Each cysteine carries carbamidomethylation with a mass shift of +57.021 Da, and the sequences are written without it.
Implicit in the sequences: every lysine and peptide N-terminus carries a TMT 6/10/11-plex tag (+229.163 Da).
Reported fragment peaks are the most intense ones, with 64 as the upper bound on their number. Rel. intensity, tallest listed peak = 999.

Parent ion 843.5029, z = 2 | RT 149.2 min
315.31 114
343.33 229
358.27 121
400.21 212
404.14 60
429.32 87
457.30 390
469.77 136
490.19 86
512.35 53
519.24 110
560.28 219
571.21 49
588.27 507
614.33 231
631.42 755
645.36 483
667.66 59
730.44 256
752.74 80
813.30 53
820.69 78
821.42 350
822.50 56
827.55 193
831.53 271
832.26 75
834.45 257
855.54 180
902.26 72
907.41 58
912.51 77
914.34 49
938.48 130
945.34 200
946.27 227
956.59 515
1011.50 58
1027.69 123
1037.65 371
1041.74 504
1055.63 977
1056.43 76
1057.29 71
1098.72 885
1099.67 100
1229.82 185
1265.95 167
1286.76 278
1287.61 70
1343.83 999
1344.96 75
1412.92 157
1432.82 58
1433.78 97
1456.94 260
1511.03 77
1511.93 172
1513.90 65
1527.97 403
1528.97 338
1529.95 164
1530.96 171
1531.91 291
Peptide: LGGMGPLTVPLFVR
ID confidence: 0.99
PTMs: only the fixed ones; Calculated mass: 1684.9901 Da; Mass error: +0.7 ppm; Share of listed intensity explained: 70%; Bonds covered: 10 of 13; From protein: Alpha-glucosidase 2 (PAPYR_2703, A0ABQ8UNW1)
Fragment matches:
315.31 a1
343.33 b1
400.21 b2
404.14 y3-17
429.32 a3
457.30 b3
512.35 y9-18^2
560.28 a4
588.27 b4
614.33 y5-17
631.42 y5
645.36 b5
730.44 y6
827.55 a7
831.53 y7
834.45 prec-18^2
855.54 b7
938.48 b8-18
956.59 b8
1037.65 b9-18
1041.74 y9
1055.63 b9
1056.43 b9+i
1098.72 y10
1099.67 y10+i
1229.82 y11
1286.76 y12
1287.61 y12+i
1343.83 y13
1344.96 y13+i
1412.92 b12
1511.93 b13

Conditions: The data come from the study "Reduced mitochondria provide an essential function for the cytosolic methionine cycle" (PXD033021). Biological source: Paratrimastix pyriformis. Conditions of this sample: material: cells; tmt channels: differential centrifugation subcellular fractions (LOPIT). Proteins were cut into peptides with trypsin. Instrument: Orbitrap Fusion, CID. Fragment masses are of low resolution, good to about 0.5 m/z.